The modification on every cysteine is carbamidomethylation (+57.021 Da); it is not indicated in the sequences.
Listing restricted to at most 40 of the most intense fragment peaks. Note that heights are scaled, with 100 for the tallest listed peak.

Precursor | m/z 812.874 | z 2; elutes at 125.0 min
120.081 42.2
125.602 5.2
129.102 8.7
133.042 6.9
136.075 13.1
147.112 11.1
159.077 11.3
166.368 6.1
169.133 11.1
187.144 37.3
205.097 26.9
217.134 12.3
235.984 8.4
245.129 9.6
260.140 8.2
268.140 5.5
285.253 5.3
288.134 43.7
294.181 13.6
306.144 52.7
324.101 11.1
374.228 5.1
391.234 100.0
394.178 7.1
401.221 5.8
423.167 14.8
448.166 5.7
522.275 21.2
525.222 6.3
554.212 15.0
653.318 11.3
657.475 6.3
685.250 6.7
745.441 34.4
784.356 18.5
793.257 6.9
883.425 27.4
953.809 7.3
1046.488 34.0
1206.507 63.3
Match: FGTICYVMMMPFK, 99%
Modified residues: only the fixed ones; Elemental formula: C75H113N15O17S4; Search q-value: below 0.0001; Residues whose order the peaks leave open: F1-G2
Assigned peaks: y1 147.112; y2 294.181; y3 391.234; y4 522.275; y5 653.318; y6 784.356; y7 883.425; y8 1046.488; y9 1206.507; b2 205.097; b3 306.144; y1-H2O 129.102; b3-H2O 288.134; b4-H2O 401.221; internal-GT 159.077; internal-PF-CO 217.134; internal-PF 245.129; internal-CY 324.101; internal-YVM 394.178; internal-CYV 423.167; internal-YVMM 525.222; internal-CYVM 554.212; Imm-F 120.081; Imm-C(cam) 133.042; Imm-Y 136.075

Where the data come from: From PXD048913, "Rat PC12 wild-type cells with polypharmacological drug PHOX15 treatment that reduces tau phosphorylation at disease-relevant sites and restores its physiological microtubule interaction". In terms of species, the sample is from Rattus norvegicus. Digestion: trypsin. Instrument: Q Exactive.